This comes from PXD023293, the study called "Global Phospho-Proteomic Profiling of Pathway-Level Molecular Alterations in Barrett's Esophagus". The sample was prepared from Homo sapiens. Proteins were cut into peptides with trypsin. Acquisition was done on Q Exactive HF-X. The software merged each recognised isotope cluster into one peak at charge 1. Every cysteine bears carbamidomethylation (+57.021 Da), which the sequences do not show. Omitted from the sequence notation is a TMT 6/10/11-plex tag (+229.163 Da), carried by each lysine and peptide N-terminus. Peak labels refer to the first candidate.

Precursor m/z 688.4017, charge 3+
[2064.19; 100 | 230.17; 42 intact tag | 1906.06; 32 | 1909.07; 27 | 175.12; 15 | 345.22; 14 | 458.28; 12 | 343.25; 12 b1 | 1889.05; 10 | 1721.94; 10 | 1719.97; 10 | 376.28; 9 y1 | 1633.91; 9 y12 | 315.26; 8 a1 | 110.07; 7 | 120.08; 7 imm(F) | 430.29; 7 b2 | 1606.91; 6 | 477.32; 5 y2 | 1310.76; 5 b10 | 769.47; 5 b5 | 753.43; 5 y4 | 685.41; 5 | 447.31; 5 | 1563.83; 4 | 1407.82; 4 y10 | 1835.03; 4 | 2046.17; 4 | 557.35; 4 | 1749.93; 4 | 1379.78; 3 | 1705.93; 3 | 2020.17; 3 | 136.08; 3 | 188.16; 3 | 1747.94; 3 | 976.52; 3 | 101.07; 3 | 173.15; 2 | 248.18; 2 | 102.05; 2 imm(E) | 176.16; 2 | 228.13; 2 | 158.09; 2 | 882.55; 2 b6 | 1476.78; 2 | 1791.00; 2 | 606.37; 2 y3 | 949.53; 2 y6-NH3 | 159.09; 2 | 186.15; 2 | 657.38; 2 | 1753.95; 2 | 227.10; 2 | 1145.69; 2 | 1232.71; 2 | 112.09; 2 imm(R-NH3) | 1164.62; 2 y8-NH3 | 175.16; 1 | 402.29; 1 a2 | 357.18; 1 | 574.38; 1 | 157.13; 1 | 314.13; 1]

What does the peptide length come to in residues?
A total of 14 residues.

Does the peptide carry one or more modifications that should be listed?
The answer is no.

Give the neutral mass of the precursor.
2062.183 Da, found by subtracting 1.00728 from the m/z and multiplying the difference by 3.

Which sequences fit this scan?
{"LSPELLNTGRFETK": "almost certain"}